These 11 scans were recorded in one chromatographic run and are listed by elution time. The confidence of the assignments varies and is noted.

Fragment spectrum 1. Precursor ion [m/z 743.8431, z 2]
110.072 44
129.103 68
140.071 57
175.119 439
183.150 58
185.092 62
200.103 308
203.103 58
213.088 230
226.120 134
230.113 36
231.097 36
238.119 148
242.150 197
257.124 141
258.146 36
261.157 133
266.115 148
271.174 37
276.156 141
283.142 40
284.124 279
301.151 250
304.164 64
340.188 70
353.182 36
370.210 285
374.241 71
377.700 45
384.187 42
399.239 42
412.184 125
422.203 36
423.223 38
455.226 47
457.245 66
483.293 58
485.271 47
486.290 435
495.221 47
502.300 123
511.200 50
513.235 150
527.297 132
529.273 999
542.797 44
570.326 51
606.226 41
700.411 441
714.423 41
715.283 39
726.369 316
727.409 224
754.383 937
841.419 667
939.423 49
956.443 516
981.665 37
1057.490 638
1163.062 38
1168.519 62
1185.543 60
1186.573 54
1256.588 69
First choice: ETAQTDSPQPQER - 0.99
Mods: none | Cleavages seen: 9 of 12
Peak labels: y1 = 175.119; int SP = 185.092; int AQ = 200.103; a2 = 203.103; b2-H2O = 213.088; int PQ = 226.120; int QT = 230.113; b2 = 231.097; int TAQ-H2O = 283.142; b3-H2O = 284.124; int TAQ = 301.151; y2 = 304.164; y6(2+) = 377.700; b4-H2O = 412.184; b5-H2O = 513.235; y4 = 529.273; b7-H2O = 715.283; y6 = 754.383; y7 = 841.419; y8-NH3 = 939.423; y8 = 956.443; y9 = 1057.490; y10-NH3 = 1168.519; y10 = 1185.543; y11 = 1256.588

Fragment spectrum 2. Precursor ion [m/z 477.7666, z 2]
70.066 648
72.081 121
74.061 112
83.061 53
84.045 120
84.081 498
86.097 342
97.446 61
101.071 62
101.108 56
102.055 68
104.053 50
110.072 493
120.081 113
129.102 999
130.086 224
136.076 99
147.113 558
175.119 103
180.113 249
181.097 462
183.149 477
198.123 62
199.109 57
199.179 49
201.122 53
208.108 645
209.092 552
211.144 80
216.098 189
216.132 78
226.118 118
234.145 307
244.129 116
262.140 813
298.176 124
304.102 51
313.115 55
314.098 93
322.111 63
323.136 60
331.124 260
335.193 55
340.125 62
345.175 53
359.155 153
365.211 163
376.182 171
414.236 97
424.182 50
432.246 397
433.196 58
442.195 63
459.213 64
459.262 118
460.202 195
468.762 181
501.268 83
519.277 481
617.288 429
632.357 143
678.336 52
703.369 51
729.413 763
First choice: QPPISPTSK - 0.99
Mods: none | Cleavages seen: 7 of 8
Peak labels: imm(P) = 70.066; imm(T) = 74.061; imm(Q-NH3) = 84.045; imm(K-NH3) = 84.081; imm(L/I) = 86.097; a1 = 101.071; imm(K) = 101.108; y1-H2O = 129.102; y1-NH3 = 130.086; y1 = 147.113; int PT-H2O = 181.097; int PI-CO = 183.149; a2 = 198.123; int PT = 199.109; int IS = 201.122; b2-H2O = 208.108; b2-NH3 = 209.092; int PI = 211.144; y2-H2O = 216.132; b2 = 226.118; y2 = 234.145; int PIS = 298.176; y3 = 335.193; y7(2+) = 365.211; y4-H2O = 414.236; y4 = 432.246; precursor-H2O(2+) = 468.762; y5-H2O = 501.268; y5 = 519.277; y6 = 632.357; y7 = 729.413

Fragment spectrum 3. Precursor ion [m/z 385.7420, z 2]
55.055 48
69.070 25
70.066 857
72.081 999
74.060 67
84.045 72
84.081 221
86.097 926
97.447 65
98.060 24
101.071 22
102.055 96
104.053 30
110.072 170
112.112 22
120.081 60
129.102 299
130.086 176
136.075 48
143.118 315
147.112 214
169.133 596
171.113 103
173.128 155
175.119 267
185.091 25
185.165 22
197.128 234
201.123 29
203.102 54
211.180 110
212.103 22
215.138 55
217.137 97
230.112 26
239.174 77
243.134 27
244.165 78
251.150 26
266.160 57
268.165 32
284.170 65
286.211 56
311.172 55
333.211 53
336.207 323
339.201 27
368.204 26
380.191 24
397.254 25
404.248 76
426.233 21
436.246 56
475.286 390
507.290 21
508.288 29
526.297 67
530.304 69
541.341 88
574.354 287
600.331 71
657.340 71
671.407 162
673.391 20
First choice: VPVAASVK - 0.99
Mods: none | Cleavages seen: 6 of 7
Peak labels: imm(P) = 70.066; imm(V) = 72.081; imm(K-NH3) = 84.081; y1-H2O = 129.102; y1-NH3 = 130.086; int VA-CO = 143.118; y1 = 147.112; a2 = 169.133; int VA = 171.113; b2 = 197.128; int AAS-H2O = 212.103; int AAS = 230.112; int PVA = 268.165; y3 = 333.211; y7(2+) = 336.207; int PVAA = 339.201; y4 = 404.248; int PVAAS = 426.233; y5 = 475.286; b6-H2O = 507.290; y6 = 574.354; y7 = 671.407

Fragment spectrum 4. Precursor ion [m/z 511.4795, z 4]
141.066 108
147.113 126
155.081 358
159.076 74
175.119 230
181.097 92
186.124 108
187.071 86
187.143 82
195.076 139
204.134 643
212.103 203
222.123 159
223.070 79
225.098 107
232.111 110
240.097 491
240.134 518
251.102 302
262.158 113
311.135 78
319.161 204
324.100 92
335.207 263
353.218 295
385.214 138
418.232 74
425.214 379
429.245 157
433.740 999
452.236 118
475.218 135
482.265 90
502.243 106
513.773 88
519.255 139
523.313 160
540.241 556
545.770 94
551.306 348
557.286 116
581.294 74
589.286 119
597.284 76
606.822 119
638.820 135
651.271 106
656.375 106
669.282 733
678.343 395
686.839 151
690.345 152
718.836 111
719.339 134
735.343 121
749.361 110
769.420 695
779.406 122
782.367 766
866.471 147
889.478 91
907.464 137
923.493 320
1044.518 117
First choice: EQADYC[+57.0215]VSHM[+15.9949]KPYVDGK - 0.99
Mods: carbamidomethylation on C6 and oxidation on M10 | Cleavages seen: 10 of 16
Peak labels: y1 = 147.113; y2-H2O = 186.124; y2 = 204.134; b2-H2O = 240.097; b3-H2O = 311.135; y3 = 319.161; y4 = 418.232; y9-CH4SO(2+) = 513.773; y9(2+) = 545.770; y10-CH4SO(2+) = 557.286; y5 = 581.294; y10(2+) = 589.286; y11-CH4SO(2+) = 606.822; y11(2+) = 638.820; y6 = 678.343; y12-CH4SO(2+) = 686.839; y12(2+) = 718.836; y12(2+) M+1 = 719.339; y8-CH4SO = 889.478

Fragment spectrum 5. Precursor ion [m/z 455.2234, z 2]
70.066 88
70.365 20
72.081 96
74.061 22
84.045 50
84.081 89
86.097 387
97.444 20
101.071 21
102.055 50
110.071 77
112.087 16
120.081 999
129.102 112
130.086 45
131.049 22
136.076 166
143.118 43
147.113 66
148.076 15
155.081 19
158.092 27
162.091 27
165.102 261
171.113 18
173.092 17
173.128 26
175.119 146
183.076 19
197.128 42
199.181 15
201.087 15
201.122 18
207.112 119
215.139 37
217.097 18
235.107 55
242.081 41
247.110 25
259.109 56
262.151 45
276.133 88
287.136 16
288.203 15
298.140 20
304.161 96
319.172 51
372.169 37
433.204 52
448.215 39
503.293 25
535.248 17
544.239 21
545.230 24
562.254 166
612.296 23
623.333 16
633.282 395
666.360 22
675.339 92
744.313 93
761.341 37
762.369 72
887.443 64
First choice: FSLNESGR - 0.99
Mods: none | Cleavages seen: 6 of 7
Peak labels: imm(E-H2O) = 84.045; imm(L/I) = 86.097; imm(E) = 102.055; imm(R-NH3) = 112.087; imm(F) = 120.081; y1-NH3 = 158.092; int SL-CO = 173.128; y1 = 175.119; int SL = 201.122; a2 = 207.112; b2-H2O = 217.097; b2 = 235.107; y3 = 319.172; y4 = 448.215; y5-NH3 = 545.230; y5 = 562.254; y6 = 675.339; y7 = 762.369

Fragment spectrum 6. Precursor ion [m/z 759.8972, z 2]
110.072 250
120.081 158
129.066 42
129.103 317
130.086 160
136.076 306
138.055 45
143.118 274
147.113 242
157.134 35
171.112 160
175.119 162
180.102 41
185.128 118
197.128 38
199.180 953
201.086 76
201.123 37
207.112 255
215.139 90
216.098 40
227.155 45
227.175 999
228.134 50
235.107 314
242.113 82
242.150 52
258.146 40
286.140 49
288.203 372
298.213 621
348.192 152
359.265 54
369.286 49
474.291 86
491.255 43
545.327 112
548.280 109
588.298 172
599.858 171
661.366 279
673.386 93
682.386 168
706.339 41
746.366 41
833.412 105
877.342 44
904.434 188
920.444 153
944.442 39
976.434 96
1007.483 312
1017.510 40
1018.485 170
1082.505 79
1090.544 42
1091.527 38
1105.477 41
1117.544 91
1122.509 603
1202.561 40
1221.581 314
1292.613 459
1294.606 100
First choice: ILAVDSSC[+57.0215]QADLVK - 0.99
Mods: carbamidomethylation on C8 | Cleavages seen: 11 of 13
Peak labels: y1-H2O = 129.103; y1-NH3 = 130.086; int AV-CO = 143.118; y1 = 147.113; int LA-CO = 157.134; int AV = 171.112; int LA = 185.128; a2 = 199.180; b2 = 227.175; int AVD = 286.140; b3 = 298.213; y3 = 359.265; y4 = 474.291; y5 = 545.327; y6 = 673.386; y7 = 833.412; y8 = 920.444; y9 = 1007.483; y10-NH3 = 1105.477; y10 = 1122.509; y11 = 1221.581; y12 = 1292.613

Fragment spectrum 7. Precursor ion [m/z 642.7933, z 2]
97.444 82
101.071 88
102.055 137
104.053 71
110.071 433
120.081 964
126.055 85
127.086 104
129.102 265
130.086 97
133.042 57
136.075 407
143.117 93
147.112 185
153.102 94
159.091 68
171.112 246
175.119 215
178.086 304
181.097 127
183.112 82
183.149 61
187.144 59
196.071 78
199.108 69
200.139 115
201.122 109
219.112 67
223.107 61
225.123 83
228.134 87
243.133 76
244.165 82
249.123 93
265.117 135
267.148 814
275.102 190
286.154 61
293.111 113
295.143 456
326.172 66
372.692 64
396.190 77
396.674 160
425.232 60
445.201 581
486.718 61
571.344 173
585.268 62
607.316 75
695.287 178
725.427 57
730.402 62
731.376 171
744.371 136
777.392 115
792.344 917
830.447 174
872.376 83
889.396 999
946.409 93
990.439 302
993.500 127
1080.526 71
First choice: FFTPPSC[+57.0215]WSR - 0.99
Mods: carbamidomethylation on C7 | Cleavages seen: 5 of 9
Peak labels: imm(F) = 120.081; imm(C(cam)) = 133.042; imm(W) = 159.091; int TP-CO = 171.112; y1 = 175.119; int TP-H2O = 181.097; int TP = 199.108; int FT = 249.123; a2 = 267.148; b2 = 295.143; b3 = 396.190; y6(2+) = 396.674; y7(2+) = 445.201; y8-H2O(2+) = 486.718; y5 = 695.287; y6 = 792.344; y7-NH3 = 872.376; y7 = 889.396; y8 = 990.439

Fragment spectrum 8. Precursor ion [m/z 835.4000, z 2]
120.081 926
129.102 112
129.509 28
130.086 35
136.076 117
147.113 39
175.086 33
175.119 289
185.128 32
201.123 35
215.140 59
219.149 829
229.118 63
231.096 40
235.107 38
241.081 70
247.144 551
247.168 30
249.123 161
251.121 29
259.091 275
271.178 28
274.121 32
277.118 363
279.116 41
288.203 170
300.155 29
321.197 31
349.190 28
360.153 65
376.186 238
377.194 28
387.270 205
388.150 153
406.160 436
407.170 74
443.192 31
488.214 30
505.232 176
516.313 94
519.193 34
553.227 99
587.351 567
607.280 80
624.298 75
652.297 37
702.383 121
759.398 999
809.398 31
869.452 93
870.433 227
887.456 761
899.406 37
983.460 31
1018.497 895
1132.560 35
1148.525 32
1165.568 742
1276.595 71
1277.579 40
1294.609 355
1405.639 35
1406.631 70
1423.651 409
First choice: VFEEFMQGDAEVLR - 0.99
Mods: none | Cleavages seen: 12 of 13
Peak labels: imm(F) = 120.081; y1 = 175.119; int EV-CO = 201.123; a2 = 219.149; int EV = 229.118; int EE-CO = 231.096; int EE-H2O = 241.081; b2 = 247.144; int FE-CO = 249.123; int FM-CO = 251.121; int EE = 259.091; y2-NH3 = 271.178; int FE = 277.118; int FM = 279.116; y2 = 288.203; int AEV = 300.155; b3 = 376.186; y3 = 387.270; int FEE-H2O = 388.150; int FEE = 406.160; b4 = 505.232; y4 = 516.313; int FEEF = 553.227; y5 = 587.351; a5 = 624.298; b5 = 652.297; y6 = 702.383; y7 = 759.398; y8-H2O = 869.452; y8-NH3 = 870.433; y8 = 887.456; y9 = 1018.497; y10 = 1165.568; y11-H2O = 1276.595; y11-NH3 = 1277.579; y11 = 1294.609; y12-H2O = 1405.639; y12-NH3 = 1406.631; y12 = 1423.651

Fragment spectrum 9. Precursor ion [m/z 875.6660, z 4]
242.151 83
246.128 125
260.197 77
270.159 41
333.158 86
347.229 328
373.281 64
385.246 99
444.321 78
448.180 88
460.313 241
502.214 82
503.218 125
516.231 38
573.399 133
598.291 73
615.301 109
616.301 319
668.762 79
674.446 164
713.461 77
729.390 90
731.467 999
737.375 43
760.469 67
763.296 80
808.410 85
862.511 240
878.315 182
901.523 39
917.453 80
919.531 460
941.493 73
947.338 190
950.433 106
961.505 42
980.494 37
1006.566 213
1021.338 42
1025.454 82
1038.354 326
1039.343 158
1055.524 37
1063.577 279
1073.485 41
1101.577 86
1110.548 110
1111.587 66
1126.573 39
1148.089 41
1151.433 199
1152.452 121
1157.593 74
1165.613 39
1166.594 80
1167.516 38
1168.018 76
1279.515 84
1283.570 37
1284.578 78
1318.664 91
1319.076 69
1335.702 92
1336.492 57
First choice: unassigned

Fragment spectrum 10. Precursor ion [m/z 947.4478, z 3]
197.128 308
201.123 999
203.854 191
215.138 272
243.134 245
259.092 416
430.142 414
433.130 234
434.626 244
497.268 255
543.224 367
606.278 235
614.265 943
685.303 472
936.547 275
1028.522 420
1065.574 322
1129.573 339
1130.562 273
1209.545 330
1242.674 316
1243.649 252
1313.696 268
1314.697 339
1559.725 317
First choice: SLEEFC[+57.0215]YPVEC[+57.0215]LALTVEEVM[+15.9949]HIR - 0.90
Mods: carbamidomethylation on C6, carbamidomethylation on C11 and oxidation on M20 | Cleavages seen: 6 of 22
Peak labels: b2 = 201.123; b5 = 606.278; y8 = 1028.522; y9-CH4SO = 1065.574; y9 = 1129.573; y10 = 1242.674; y11 = 1313.696; y11 M+1 = 1314.697

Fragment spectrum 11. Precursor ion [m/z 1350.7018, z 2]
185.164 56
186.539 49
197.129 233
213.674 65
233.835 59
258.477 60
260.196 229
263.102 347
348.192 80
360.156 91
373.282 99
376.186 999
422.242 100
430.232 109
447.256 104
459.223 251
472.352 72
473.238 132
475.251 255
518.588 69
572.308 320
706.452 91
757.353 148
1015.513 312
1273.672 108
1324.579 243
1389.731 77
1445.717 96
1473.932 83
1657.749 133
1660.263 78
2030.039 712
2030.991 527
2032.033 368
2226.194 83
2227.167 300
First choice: FDLVPVPPNLYGDFFTGDAYVILK - 0.90
Mods: none | Cleavages seen: 11 of 23
Peak labels: int VP = 197.129; y2 = 260.196; b2 = 263.102; a3 = 348.192; y3 = 373.282; b3 = 376.186; int PPNL = 422.242; a4 = 447.256; y4 = 472.352; b4 = 475.251; b5 = 572.308; y6 = 706.452; y18(2+) = 1015.513; y11 = 1273.672; y13 = 1445.717; y18 = 2030.039

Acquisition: Organism of origin: Mus musculus. Sample conditions: material: whole brain lysate immunoprecipitate; treatment: anti-Gαo IP, GDP; dose: 100 µM nucleotide; extract: gel plug in-gel tryptic digest. Digestion enzyme: trypsin. Peptides were fragmented with HCD and the spectra were recorded on Q Exactive Plus.